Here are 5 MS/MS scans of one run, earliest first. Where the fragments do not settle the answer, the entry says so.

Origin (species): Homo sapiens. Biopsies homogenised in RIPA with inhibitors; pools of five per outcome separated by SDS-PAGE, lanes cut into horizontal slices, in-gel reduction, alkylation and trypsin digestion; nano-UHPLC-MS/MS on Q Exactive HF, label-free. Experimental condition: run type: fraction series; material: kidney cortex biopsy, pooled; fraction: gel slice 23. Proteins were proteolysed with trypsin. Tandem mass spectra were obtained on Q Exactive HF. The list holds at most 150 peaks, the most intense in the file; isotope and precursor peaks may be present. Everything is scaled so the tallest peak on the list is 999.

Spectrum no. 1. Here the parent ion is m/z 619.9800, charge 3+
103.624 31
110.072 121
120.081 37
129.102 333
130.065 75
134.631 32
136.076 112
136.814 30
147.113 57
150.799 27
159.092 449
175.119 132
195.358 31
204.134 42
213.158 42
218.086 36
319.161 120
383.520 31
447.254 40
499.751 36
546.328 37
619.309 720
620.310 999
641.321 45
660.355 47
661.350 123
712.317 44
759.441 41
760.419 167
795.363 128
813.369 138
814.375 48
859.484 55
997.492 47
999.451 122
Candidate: DGPGGKEATWVVDVKN[Deamidated]GK
Est. probability: 0.98
PTMs: deamidation on N16
Backbone bonds with an ion: 10 of 17
What each peak is: 129.10 is y1-H2O | 147.11 is y1 | 159.09 is imm(W) | 204.13 is y2 | 319.16 is y3 | 447.25 is y4 | 546.33 is y5 | 661.35 is y6 | 712.32 is b8 | 760.42 is y7 | 795.36 is b9-H2O | 813.37 is b9 | 814.38 is b9+i | 859.48 is y8 | 999.45 is b10

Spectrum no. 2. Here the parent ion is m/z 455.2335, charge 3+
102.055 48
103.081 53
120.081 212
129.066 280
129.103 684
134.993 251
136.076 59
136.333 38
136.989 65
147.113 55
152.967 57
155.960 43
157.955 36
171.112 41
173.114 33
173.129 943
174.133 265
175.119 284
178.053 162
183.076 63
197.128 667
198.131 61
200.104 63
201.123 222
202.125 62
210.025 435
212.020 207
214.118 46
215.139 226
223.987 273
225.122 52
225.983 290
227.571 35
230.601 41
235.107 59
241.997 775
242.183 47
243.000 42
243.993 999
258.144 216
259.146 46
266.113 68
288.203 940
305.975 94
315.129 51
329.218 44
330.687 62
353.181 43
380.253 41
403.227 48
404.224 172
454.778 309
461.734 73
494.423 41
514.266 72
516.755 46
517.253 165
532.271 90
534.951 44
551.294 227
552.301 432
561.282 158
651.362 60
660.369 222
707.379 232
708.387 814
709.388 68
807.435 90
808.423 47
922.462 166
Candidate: EIAQDFKT[Formyl]DLR
Est. probability: 0.90
PTMs: formylation on T8
Backbone bonds with an ion: 8 of 10
What each peak is: 102.06 is a1 | 120.08 is imm(F) | 175.12 is y1 | 215.14 is a2 | 225.12 is b2-H2O | 288.20 is y2 | 315.13 is internal AQD | 330.69 is y5^2 | 403.23 is y3 | 404.22 is y6^2 | 461.73 is y7^2 | 514.27 is y4-H2O | 516.76 is y8-H2O^2 | 517.25 is y8-NH3^2 | 532.27 is y4 | 561.28 is y9^2 | 660.37 is y5 | 807.44 is y6 | 922.46 is y7

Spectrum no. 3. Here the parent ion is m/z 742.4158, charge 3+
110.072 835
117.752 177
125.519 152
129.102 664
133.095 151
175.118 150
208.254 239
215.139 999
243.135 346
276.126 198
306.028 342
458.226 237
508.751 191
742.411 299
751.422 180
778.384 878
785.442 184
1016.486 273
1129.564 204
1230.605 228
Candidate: ELIDGKLILTLTHGTAVC[Propionamide]TR
Est. probability: 0.35
What each peak is: 110.07 is imm(H) | 175.12 is y1 | 215.14 is a2 | 243.14 is b2 | 458.23 is y8^2 | 508.75 is y9^2 | 742.41 is parent^3 | 751.42 is b7-H2O | 778.38 is y7 | 785.44 is y14^2 | 1016.49 is y9 | 1129.56 is y10 | 1230.61 is y11

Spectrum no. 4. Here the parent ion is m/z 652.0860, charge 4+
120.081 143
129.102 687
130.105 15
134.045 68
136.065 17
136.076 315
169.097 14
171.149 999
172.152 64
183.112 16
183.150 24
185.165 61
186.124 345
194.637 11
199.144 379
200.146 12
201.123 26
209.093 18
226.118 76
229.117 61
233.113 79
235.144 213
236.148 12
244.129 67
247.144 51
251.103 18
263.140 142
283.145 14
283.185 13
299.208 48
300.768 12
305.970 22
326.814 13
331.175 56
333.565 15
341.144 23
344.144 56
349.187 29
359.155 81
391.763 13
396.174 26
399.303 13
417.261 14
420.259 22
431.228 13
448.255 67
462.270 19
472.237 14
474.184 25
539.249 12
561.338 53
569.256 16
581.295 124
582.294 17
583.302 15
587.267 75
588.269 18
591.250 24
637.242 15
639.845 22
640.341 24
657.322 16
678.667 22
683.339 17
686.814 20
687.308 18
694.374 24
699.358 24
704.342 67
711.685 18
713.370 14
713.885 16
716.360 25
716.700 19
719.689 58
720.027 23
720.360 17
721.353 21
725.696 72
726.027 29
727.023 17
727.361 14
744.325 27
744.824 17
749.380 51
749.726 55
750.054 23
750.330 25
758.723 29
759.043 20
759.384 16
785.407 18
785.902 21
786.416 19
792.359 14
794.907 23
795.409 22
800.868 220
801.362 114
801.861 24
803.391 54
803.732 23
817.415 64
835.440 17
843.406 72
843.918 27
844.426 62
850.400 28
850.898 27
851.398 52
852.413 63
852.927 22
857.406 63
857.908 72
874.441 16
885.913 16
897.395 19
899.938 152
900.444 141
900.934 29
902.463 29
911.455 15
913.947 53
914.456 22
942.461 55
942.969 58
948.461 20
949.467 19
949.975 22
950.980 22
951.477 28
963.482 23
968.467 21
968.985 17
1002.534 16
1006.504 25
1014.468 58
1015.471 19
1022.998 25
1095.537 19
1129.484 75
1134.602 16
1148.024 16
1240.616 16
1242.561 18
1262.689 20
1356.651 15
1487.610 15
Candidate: no confident match

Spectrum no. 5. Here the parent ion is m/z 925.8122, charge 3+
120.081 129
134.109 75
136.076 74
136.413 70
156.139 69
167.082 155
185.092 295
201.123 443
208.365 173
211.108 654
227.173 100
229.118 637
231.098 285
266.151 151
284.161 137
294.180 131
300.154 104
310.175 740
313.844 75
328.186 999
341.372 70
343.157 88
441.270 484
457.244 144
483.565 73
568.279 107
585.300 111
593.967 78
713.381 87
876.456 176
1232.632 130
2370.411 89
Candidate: [Delta:H(2)C(2)]-TTVLLADINDFNTVNEIYKQYFK
Est. probability: 0.40
What each peak is: 120.08 is imm(F) | 136.08 is imm(Y) | 201.12 is a2 | 211.11 is b2-H2O | 227.17 is internal LL | 229.12 is b2 | 294.18 is y2 | 300.15 is internal LAD | 310.18 is b3-H2O | 328.19 is b3 | 441.27 is b4 | 457.24 is y3 | 568.28 is y4-NH3 | 585.30 is y4 | 876.46 is y6 | 1232.63 is y9